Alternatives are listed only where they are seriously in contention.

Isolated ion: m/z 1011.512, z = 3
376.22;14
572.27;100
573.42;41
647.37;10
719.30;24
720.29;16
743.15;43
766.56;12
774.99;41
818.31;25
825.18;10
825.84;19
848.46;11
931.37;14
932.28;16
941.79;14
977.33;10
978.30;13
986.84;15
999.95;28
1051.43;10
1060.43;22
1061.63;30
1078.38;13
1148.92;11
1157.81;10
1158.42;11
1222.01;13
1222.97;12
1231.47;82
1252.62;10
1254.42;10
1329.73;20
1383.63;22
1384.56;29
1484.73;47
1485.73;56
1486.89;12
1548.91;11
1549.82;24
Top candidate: (+229.16)-SVSDSILEC(+57.02)YTPAQTTSDEFPVK(+229.16)
Confidence in the match: probable
Other possibilities: none found
PTMs: a TMT 6/10/11-plex tag on the N-terminus, carbamidomethylation on C9 and a TMT 6/10/11-plex tag on K23; Chemical formula: C127[13C]8H212N28[15N]2O46S; Intensity explained: 65%; Cleavages seen: 11 of 22; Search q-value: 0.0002; Protein match: Hepatocyte growth factor receptor (Met, P16056); Taxon: Mus musculus; Stretches of unproven order: S1-I6, C9-Y10, P12-Q14, T16-D18, P21-V22
Annotation:
376.22;14 [y1+]
572.27;100 [y3+]
573.42;41 [y3+ isotope]
647.37;10 [?]
719.30;24 [y4+]
720.29;16 [?]
743.15;43 [b11++]
766.56;12 [?]
774.99;41 [y12++]
818.31;25 [b6+]
825.18;10 [?]
825.84;19 [y13++]
848.46;11 [y5+]
931.37;14 [b7+]
932.28;16 [b15-H2O++]
941.79;14 [b15++]
977.33;10 [?]
978.30;13 [?]
986.84;15 [y15++]
999.95;28 [?]
1051.43;10 [y16++]
1060.43;22 [b8+]
1061.63;30 [?]
1078.38;13 [?]
1148.92;11 [b19-H2O++ or b19-NH3++]
1157.81;10 [b19++]
1158.42;11 [?]
1222.01;13 [b20-H2O++]
1222.97;12 [?]
1231.47;82 [b20++]
1252.62;10 [y9+]
1254.42;10 [?]
1329.73;20 [?]
1383.63;22 [b10+]
1384.56;29 [?]
1484.73;47 [b11+]
1485.73;56 [?]
1486.89;12 [?]
1548.91;11 [?]
1549.82;24 [?]

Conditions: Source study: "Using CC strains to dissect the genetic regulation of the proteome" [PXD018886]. Derived from Mus musculus. Sample conditions: material: liver; strain: Collaborative Cross inbred strains (mixed); mixed: 10 Collaborative Cross mice of both sexes plus pooled reference channel. Digestion of the proteins employed trypsin. Precursors were fragmented using CID; instrument: Orbitrap Fusion Lumos. Expect fragment mass errors of up to 0.5 m/z.